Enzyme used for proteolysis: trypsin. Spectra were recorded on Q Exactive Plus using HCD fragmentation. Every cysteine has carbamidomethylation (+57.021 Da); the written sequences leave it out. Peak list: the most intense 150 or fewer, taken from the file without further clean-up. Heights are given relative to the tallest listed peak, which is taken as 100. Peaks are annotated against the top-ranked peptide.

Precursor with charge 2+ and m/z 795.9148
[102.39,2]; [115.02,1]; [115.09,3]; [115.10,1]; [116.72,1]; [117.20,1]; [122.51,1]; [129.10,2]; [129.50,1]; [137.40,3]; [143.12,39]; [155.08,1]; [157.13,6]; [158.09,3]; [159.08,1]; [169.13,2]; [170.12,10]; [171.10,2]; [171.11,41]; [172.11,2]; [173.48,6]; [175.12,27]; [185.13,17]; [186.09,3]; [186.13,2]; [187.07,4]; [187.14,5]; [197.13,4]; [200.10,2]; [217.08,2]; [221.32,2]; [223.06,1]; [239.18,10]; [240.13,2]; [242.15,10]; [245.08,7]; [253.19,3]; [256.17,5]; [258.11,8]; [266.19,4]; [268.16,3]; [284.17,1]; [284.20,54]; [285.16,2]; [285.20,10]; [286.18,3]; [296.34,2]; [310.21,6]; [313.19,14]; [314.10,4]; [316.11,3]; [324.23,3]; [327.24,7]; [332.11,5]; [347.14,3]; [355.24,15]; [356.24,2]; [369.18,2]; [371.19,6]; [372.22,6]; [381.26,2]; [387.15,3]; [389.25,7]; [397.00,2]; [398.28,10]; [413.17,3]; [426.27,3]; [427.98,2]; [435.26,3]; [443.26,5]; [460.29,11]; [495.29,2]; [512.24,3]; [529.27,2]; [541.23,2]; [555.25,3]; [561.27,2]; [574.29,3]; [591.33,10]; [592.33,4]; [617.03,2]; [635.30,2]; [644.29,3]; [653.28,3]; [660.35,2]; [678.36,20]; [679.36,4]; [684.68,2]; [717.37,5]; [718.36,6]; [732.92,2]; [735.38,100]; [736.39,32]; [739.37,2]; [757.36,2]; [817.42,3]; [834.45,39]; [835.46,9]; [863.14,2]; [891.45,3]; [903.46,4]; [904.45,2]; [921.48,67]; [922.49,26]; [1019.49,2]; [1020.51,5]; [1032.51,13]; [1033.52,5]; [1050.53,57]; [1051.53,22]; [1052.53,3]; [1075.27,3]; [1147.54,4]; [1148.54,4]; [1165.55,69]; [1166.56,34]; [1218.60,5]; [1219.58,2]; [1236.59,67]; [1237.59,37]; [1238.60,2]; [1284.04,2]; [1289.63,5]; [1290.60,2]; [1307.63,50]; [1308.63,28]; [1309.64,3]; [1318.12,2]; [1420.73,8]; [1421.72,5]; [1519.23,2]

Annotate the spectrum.
175.12 [y1+ +R]; 389.25 [y2+ +K[+86.0368]]; 460.29 [y3+ +A]; 591.33 [y4+ +M]; 678.36 [y5+ +S]; 735.38 [y6+ +G]; 834.45 [y7+ +V]; 921.48 [y8+ +S]; 1050.53 [y9+ +E]; 1165.55 [y10+ +D]; 1236.59 [y11+ +A]; 1307.63 [y12+ +A]; 171.11 [b2+ +GI]; 284.20 [b3+ +L]; 355.24 [b4+ +A]; 426.27 [b5+ +A]; 158.09 [y1-NH3+]; 372.22 [y2-NH3+]; 443.26 [y3-NH3+]; 660.35 [y5-H2O+]; 717.37 [y6-H2O+]; 718.36 [y6-NH3+]; 817.42 [y7-NH3+]; 904.45 [y8-NH3+]; 1032.51 [y9-H2O+]; 1147.54 [y10-H2O+]; 1290.60 [y12-NH3+]; 266.19 [b3-H2O+]; 143.12 [a2+]; 327.24 [a4+]; 398.28 [a5+]; 157.13 [internal-LA-CO]; 159.08 [internal-AD-CO]; 185.13 [internal-LA]; 187.07 [internal-AD]; 217.08 [internal-ES]; 245.08 [internal-DE]; 256.17 [internal-LAA]; 258.11 [internal-AAD]; 286.18 [internal-AK[+86.0368]]; 314.10 [internal-DES-H2O]; 316.11 [internal-ADE]; 332.11 [internal-DES]; 347.14 [internal-GSMA]; 371.19 [internal-LAAD]; 387.15 [internal-AADE]; 172.11 [b2+ isotope]; 356.24 [b4+ isotope]; 592.33 [y4+ isotope]; 679.36 [y5+ isotope]; 736.39 [y6+ isotope]; 835.46 [y7+ isotope]; 922.49 [y8+ isotope]; 1033.52 [y9-H2O+ isotope]; 1051.53 [y9+ isotope]; 1052.53 [y9+ 2nd isotope]; 1148.54 [y10-H2O+ isotope]; 1166.56 [y10+ isotope]; 1237.59 [y11+ isotope]; 1238.60 [y11+ 2nd isotope]; 1308.63 [y12+ isotope]; 1309.64 [y12+ 2nd isotope]

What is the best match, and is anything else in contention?
GILAADESVGSMAK[+86.0368]R
Probability: 90%
Other candidates: none found

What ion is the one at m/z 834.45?
That peak, m/z 834.45, is y7+: the last 7 residues (VGSMAKR), charge 1+.